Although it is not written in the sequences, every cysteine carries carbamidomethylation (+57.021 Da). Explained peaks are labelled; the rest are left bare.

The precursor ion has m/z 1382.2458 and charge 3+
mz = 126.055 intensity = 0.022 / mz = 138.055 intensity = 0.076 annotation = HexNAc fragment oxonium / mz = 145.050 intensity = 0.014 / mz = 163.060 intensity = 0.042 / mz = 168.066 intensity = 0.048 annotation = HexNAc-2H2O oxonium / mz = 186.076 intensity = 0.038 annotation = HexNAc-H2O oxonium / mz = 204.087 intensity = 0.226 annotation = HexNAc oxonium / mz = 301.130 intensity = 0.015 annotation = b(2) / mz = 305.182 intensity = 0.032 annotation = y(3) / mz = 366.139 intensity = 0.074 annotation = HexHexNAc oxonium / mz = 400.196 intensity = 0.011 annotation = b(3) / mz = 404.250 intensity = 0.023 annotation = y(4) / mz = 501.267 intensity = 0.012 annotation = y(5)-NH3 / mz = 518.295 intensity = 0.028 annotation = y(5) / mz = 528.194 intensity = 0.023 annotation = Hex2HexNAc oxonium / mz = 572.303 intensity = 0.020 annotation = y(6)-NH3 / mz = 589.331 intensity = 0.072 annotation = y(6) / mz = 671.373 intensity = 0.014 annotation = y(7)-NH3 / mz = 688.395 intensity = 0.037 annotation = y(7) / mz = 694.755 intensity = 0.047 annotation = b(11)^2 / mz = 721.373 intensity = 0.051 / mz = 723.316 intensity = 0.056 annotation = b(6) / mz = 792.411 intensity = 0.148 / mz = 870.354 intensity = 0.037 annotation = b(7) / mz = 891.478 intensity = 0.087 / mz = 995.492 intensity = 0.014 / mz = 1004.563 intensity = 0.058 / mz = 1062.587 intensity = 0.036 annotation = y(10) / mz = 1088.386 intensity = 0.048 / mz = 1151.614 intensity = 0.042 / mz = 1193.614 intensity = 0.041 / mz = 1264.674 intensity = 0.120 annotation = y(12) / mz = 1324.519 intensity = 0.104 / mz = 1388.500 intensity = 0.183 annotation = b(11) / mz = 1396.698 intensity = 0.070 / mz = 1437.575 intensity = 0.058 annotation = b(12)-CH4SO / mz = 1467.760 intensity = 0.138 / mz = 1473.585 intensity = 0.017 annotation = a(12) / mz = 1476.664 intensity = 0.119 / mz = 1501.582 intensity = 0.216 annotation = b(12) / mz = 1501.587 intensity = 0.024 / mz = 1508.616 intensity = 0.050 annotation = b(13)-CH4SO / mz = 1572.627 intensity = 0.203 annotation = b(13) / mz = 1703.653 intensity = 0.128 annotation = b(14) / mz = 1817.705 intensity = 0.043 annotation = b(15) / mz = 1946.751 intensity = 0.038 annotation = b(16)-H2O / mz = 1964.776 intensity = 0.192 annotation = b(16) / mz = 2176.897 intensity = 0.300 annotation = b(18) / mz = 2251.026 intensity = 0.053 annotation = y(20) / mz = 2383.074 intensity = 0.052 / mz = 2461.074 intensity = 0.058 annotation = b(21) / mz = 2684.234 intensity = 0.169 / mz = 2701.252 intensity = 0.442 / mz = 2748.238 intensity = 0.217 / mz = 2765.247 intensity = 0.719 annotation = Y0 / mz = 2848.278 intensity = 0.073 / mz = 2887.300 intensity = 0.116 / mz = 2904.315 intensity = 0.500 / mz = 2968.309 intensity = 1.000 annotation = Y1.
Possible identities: {"NWVDAHM(+15.99)NCEDIAMNFLVAN(+1378.48)VTGK selected as M+1": "fairly confident, 90%"}
Chemical formula: C170H267N35O78S3
Calculated monoisotopic mass: 4142.7164 Da
Share of listed intensity explained: 62%
Backbone bonds with an ion: 16 of 23
Precursor neutral mass: 4143.716 Da (M+1 peak)

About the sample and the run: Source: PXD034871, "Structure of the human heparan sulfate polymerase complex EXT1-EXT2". The analysed material came from Homo sapiens. Quality control of a purified recombinant human EXT1-EXT2 heparan sulfate polymerase complex, secreted from FreeStyle 293-F cells, before cryo-EM structure determination. A single proteomic run of the purified protein was made to confirm its composition. Sample details: strain: FreeStyle 293-F; material: purified recombinant protein complex (EXT1-EXT2); genotype: co-expression of N-terminally truncated EXT1 and EXT2 (His-tagged, secreted); extract: in-gel trypsin digest. Enzyme: trypsin. Instrument used: Q Exactive.